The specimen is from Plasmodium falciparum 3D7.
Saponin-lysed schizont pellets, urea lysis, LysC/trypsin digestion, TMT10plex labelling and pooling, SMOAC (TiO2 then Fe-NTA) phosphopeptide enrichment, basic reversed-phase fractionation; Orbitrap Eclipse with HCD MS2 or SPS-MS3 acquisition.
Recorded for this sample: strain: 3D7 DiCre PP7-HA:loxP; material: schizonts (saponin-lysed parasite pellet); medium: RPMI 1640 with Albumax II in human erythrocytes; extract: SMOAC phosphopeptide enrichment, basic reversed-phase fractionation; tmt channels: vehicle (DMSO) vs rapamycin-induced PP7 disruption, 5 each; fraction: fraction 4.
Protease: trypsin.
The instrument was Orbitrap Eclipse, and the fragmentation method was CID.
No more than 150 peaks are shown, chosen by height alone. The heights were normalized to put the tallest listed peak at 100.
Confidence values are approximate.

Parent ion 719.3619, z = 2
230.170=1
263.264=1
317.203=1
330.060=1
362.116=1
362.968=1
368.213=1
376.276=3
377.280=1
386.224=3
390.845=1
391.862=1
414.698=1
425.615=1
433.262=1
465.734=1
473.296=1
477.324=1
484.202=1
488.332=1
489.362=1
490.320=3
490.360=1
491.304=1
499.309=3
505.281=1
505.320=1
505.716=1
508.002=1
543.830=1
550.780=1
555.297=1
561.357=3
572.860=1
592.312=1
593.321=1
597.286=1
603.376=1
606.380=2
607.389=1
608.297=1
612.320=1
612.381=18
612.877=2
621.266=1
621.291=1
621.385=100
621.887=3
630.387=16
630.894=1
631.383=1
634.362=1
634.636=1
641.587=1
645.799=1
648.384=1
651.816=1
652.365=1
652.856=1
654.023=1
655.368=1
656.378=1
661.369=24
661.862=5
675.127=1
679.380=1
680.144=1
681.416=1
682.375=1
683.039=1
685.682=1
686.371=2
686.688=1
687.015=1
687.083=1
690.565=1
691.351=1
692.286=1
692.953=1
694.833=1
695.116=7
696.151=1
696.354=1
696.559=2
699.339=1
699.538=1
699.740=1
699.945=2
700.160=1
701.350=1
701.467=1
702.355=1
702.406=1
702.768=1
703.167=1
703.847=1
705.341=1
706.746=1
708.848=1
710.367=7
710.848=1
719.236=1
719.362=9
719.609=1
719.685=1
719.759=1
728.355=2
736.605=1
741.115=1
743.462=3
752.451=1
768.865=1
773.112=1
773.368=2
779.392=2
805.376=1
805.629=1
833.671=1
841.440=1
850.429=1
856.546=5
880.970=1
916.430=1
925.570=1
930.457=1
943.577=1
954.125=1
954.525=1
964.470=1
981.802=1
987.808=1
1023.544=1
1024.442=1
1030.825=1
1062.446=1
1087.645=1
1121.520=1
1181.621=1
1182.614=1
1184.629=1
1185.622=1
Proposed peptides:
  [TMT6plex]-SS[Phospho]LIS[Phospho]ANK[TMT6plex] (confidence 0.35)
  [TMT6plex]-SS[Phospho]IIS[Phospho]ANK[TMT6plex] (confidence 0.35)
  [TMT6plex]-S[Phospho]SLIS[Phospho]ANK[TMT6plex] (confidence 0.25)
Measured neutral mass: 1436.709 Da
Fragment annotation for the first candidate:
* 376.276 = y_1
* 490.320 = y_2
* 561.357 = y_3
* 728.355 = y_4
* 841.440 = y_5
* 954.525 = y_6
* 1121.520 = y_7
* 317.203 = b_1
* 484.202 = b_2
* 597.286 = b_3
* 710.367 = b_4
* 1062.446 = b_7
* 473.296 = y_2-17
* 743.462 = y_5-98
* 856.546 = y_6-98
* 1023.544 = y_7-98
* 386.224 = b_2-98
* 499.309 = b_3-98
* 779.392 = b_5-98
* 850.429 = b_6-98
* 964.470 = b_7-98
* 682.375 = a_4
* 710.848 = prec-17^2+
* 719.362 = prec^2+
* 230.170 = tag ion
* 377.280 = y_1 isotope